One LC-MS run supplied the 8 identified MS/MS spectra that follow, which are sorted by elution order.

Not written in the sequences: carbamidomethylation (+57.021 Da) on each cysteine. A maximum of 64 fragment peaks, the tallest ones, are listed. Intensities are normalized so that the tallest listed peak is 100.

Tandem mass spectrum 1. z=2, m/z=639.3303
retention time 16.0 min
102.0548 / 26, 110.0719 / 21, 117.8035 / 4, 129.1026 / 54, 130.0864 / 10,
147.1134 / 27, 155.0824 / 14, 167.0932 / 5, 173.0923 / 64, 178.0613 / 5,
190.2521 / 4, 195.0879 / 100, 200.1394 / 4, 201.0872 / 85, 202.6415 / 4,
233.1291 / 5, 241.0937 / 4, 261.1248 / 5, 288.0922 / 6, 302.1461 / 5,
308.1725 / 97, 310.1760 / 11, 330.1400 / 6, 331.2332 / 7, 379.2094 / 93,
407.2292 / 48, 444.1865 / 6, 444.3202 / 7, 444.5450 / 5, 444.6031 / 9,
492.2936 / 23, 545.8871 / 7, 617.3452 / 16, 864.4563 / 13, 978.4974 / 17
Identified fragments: 147.11 -> y1 +K | 310.18 -> y2 +Y | 407.23 -> y3 +P | 864.46 -> y8 | 978.50 -> y9 +N | 201.09 -> b2 +AE | 129.10 -> y1-H2O | 130.09 -> y1-NH3 | 173.09 -> a2 | 330.14 -> GSNA internal | 102.05 -> imm. E
Top candidate: AEVNGSNAKPYK, probability 0.99

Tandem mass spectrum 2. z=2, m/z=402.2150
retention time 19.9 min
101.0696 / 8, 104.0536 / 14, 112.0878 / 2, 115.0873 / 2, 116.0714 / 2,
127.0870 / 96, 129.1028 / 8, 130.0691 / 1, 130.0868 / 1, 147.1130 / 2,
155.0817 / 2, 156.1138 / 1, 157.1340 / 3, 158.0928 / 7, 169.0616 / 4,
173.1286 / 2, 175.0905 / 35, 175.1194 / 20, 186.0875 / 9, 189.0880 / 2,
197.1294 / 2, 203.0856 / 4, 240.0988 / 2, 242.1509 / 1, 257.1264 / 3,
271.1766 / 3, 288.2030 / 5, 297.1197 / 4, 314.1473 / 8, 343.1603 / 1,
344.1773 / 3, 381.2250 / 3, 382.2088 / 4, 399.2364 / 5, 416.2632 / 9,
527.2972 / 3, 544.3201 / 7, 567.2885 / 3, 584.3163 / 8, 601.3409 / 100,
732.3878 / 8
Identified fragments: 175.12 -> y1 +R | 288.20 -> y2 +L | 416.26 -> y3 +Q | 544.32 -> y4 +Q | 601.34 -> y5 +G | 732.39 -> y6 +M | 203.09 -> b2 +AM | 158.09 -> y1-NH3 | 271.18 -> y2-NH3 | 399.24 -> y3-NH3 | 527.30 -> y4-NH3 | 584.32 -> y5-NH3 | 175.09 -> a2 | 186.09 -> GQ internal | 242.15 -> QL internal | 257.13 -> QQ internal | 314.15 -> GQQ internal | 101.07 -> imm. Q | 104.05 -> imm. M | 112.09 -> imm. R-NH3
Top candidate: AMGQQLR, probability 0.99

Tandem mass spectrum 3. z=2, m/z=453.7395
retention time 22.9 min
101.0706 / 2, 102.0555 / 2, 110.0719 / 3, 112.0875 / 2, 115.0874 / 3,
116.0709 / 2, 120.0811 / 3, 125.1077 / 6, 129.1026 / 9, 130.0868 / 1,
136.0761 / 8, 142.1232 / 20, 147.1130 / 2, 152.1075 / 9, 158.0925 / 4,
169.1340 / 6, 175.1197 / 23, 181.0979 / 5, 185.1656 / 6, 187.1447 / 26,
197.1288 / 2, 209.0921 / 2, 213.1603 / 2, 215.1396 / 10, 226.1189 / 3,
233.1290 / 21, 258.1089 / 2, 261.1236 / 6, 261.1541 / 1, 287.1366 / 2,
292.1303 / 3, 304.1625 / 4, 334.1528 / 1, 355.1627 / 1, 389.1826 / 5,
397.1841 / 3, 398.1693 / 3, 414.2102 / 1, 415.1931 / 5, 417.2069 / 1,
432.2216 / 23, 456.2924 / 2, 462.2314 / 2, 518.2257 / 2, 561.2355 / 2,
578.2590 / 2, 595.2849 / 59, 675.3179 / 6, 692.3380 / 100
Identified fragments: 175.12 -> y1 +R | 304.16 -> y2 +E | 432.22 -> y3 +Q | 595.28 -> y4 +Y | 692.34 -> y5 +P | 215.14 -> b2 +LT | 158.09 -> y1-NH3 | 287.14 -> y2-NH3 | 414.21 -> y3-H2O | 415.19 -> y3-NH3 | 578.26 -> y4-NH3 | 675.32 -> y5-NH3 | 197.13 -> b2-H2O | 187.14 -> a2 | 233.13 -> PY-CO internal | 258.11 -> QE internal | 261.12 -> PY internal | 292.13 -> YQ internal | 389.18 -> PYQ internal | 518.23 -> PYQE internal | 101.07 -> imm. Q | 102.06 -> imm. E | 112.09 -> imm. R-NH3 | 136.08 -> imm. Y
Top candidate: LTPYQER, probability 0.99

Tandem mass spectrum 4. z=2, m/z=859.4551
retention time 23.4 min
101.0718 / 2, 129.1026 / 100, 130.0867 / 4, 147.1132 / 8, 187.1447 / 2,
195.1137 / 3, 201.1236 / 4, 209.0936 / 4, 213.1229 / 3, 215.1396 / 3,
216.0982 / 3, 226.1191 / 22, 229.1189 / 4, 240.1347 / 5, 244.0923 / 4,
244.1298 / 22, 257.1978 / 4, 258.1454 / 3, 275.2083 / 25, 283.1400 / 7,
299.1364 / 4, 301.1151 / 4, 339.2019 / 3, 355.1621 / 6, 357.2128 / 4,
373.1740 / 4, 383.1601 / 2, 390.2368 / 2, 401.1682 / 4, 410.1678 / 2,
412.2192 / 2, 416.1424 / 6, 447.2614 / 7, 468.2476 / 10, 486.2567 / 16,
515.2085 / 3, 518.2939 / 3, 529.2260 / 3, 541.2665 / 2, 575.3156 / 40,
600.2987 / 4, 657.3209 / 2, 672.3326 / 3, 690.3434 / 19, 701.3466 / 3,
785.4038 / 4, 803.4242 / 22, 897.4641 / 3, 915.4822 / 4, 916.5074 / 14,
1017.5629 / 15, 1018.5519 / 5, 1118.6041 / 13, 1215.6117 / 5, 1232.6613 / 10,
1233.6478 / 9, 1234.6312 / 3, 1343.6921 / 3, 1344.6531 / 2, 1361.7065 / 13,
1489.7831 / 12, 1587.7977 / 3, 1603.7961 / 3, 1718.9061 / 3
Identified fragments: 147.11 -> y1 +K | 275.21 -> y2 +K | 390.24 -> y3 +D | 447.26 -> y4 +G | 518.29 -> y5 +A | 575.32 -> y6 +G | 690.34 -> y7 +D | 803.42 -> y8 +I | 916.51 -> y9 +I | 1017.56 -> y10 +T | 1118.60 -> y11 +T | 1232.66 -> y12 +N | 1361.71 -> y13 +E | 1489.78 -> y14 +K | 229.12 -> b2 +ID | 357.21 -> b3 +K | 486.26 -> b4 +E | 600.30 -> b5 +N | 701.35 -> b6 +T | 915.48 -> b8 +TI | 129.10 -> y1-H2O | 130.09 -> y1-NH3 | 257.20 -> y2-H2O | 672.33 -> y7-H2O | 785.40 -> y8-H2O | 1215.61 -> y12-NH3 | 1343.69 -> y13-H2O | 1344.65 -> y13-NH3 | 1587.80 -> y15-NH3 | 339.20 -> b3-H2O | 468.25 -> b4-H2O | 897.46 -> b8-H2O | 201.12 -> a2 | 187.14 -> TI-CO internal | 215.14 -> TI internal | 216.10 -> NT internal | 240.13 -> KE-H2O internal | 244.09 -> EN internal | 244.13 -> DK internal | 258.15 -> KE internal | 301.12 -> DGAG internal | 355.16 -> DKE-H2O internal | 373.17 -> DKE internal
Top candidate: IDKENTTIIDGAGDKK, probability 0.99

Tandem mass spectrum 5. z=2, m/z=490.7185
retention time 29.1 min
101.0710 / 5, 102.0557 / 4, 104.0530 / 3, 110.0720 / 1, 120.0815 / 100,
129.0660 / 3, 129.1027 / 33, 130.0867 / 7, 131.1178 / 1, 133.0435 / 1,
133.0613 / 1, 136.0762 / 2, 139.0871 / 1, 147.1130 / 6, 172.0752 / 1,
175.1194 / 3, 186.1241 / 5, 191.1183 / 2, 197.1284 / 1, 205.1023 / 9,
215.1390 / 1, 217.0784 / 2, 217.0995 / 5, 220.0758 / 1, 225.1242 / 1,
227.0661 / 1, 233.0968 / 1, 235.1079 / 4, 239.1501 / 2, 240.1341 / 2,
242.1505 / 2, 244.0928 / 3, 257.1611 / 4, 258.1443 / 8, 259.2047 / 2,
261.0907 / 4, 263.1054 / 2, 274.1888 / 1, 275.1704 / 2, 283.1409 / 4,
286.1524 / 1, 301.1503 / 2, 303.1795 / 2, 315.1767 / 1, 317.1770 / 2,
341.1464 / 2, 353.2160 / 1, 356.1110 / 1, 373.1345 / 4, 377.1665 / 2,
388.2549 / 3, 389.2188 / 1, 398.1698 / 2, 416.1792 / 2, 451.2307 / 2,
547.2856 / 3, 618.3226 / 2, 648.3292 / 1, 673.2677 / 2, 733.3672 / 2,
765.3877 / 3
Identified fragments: 175.12 -> y1 +R | 274.19 -> y2 +V | 547.29 -> y5 +GSE | 733.37 -> y6 +W | 257.16 -> y2-NH3 | 133.04 -> a1 | 220.08 -> a2 | 102.06 -> imm. E
Top candidate: CSWGSEVR, probability 0.90

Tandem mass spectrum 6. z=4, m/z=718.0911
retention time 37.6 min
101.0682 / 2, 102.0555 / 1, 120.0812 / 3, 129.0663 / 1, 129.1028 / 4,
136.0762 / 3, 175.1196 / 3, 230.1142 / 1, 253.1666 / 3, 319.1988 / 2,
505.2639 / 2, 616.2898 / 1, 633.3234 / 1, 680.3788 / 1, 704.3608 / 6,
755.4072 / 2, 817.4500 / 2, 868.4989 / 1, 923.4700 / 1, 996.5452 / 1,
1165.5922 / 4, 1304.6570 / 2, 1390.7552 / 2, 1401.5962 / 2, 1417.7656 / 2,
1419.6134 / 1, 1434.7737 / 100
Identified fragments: 319.20 -> y3 +TAK | 505.26 -> y5 +AD | 633.32 -> y6 +Q | 704.36 -> y7 +A | 817.45 -> y8 +I | 129.10 -> y1-H2O | 102.06 -> imm. E | 120.08 -> imm. F | 136.08 -> imm. Y
Top candidate: MKDTPEHSTQYTFTQEQIAQADTAK, probability 0.90

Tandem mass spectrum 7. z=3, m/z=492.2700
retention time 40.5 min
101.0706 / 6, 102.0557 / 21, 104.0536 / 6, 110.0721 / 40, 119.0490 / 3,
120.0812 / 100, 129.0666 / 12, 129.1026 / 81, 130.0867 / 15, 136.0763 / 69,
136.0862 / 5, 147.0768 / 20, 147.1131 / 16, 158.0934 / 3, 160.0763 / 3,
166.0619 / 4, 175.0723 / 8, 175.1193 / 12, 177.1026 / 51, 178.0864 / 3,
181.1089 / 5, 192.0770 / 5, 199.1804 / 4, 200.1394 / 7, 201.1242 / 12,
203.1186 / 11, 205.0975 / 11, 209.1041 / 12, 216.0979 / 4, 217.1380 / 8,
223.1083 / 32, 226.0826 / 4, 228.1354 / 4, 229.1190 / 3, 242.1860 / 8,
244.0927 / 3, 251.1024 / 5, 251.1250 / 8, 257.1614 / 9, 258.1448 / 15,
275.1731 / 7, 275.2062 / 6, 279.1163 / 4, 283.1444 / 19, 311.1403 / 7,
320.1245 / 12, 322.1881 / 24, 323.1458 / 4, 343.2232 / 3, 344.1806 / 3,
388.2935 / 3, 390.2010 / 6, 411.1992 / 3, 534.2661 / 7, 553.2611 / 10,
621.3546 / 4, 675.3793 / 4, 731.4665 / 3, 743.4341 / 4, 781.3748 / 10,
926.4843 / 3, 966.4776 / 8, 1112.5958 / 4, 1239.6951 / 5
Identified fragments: 175.12 -> y1 +R | 322.19 -> y2 +F | 534.27 -> y4 +PD | 926.48 -> y8 | 209.10 -> b2 +AH | 323.15 -> b3 +N | 158.09 -> y1-NH3 | 181.11 -> a2 | 110.07 -> imm. H | 120.08 -> imm. F
Top candidate: AHNLIAIAHPDFR, probability 0.99
Probable second peptide in the scan: GFDIYDQK/2 at m/z 493.24, with 147.11 -> y1 | 205.10 -> b2 | 275.17 -> y2 | 320.12 -> b3 | 390.20 -> y3 | 553.26 -> y4 | 781.37 -> y6

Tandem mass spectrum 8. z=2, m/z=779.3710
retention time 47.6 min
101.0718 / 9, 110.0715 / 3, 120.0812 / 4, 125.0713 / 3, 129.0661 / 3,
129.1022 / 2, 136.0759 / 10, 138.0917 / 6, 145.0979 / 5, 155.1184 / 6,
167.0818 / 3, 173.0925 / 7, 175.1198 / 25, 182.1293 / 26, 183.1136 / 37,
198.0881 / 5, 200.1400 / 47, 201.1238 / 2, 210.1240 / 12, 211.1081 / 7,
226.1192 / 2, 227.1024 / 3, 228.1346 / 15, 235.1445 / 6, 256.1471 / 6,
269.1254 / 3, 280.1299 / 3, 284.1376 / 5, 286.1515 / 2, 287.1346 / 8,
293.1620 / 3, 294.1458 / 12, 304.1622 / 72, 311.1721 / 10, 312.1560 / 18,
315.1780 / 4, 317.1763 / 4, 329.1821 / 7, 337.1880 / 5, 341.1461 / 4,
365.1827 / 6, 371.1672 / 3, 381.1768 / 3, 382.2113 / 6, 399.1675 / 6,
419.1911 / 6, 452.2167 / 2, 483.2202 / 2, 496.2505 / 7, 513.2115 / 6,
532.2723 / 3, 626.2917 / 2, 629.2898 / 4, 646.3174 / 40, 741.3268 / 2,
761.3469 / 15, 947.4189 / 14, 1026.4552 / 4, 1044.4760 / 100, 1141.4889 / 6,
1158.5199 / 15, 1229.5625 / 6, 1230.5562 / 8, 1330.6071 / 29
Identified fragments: 175.12 -> y1 +R | 304.16 -> y2 +E | 419.19 -> y3 +D | 532.27 -> y4 +I | 646.32 -> y5 +N | 761.35 -> y6 +D | 381.18 -> y6++ | 947.42 -> y7 +W | 1044.48 -> y8 +P | 1158.52 -> y9 +N | 1229.56 -> y10 +A | 1330.61 -> y11 +T | 228.13 -> b2 +QV | 329.18 -> b3 +T | 1026.46 -> b9 | 286.15 -> y2-H2O | 287.13 -> y2-NH3 | 629.29 -> y5-NH3 | 1141.49 -> y9-NH3 | 210.12 -> b2-H2O | 211.11 -> b2-NH3 | 311.17 -> b3-H2O | 312.16 -> b3-NH3 | 382.21 -> b4-H2O | 496.25 -> b5-H2O | 101.07 -> a1 | 200.14 -> a2 | 145.10 -> TA-CO internal | 173.09 -> TA internal | 183.11 -> VT-H2O internal | 201.12 -> VT internal | 256.15 -> PW-CO internal | 284.14 -> PW internal | 399.17 -> PWD internal | 513.21 -> NPWD internal | 626.29 -> PWDNI internal | 741.33 -> PWDNID internal | 1230.56 -> y10 isotope
Top candidate: QVTANPWDNIDER, probability 0.99

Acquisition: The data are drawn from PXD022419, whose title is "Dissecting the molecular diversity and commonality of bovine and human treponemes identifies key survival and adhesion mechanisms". Experimental condition: material: cell pellet. The protein sample was treated with trypsin for digestion. MS used: Q Exactive.